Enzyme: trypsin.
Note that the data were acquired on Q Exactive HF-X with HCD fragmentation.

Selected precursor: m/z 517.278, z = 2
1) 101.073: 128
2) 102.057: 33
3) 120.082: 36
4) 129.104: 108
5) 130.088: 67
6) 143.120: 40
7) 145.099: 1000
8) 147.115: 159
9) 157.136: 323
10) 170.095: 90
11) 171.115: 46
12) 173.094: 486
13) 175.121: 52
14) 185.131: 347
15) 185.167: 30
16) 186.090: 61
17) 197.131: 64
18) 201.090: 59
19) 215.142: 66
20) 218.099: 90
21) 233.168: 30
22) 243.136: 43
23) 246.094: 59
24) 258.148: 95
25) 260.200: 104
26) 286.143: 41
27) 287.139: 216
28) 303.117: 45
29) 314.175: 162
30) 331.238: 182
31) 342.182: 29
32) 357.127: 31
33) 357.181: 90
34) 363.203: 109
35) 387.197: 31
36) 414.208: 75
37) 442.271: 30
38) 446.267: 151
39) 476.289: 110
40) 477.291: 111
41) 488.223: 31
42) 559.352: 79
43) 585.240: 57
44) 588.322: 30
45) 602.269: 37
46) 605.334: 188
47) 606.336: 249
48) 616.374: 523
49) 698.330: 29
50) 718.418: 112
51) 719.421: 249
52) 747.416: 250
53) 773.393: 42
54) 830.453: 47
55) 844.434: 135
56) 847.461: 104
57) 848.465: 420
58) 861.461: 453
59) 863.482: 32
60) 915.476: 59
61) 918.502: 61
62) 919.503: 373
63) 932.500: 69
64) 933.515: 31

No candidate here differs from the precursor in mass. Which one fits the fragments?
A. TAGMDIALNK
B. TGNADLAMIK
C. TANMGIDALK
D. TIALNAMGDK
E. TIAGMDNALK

TANMGIDALK, listed as C. b and y ions with a match: 5 for A, 3 for B, 11 for C, 3 for D and 5 for E.

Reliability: firm
Ion assignments: y1 at 147.115, y2 at 260.200, y3 at 331.238, y4 at 446.267, y5 at 559.352, y6 at 616.374, y7 at 747.416, y8 at 861.461, y9 at 932.500, b2 at 173.094, b3 at 287.139, y1-H2O at 129.104, y1-NH3 at 130.088, y8-NH3 at 844.434, y9-NH3 at 915.476, a2 at 145.099, GI-CO internal at 143.120, AL-CO internal at 157.136, GI internal at 171.115, AL internal at 185.131, AN internal at 186.090, NM-CO internal at 218.099, NM internal at 246.094, GID internal at 286.143, NMG internal at 303.117, GIDA internal at 357.181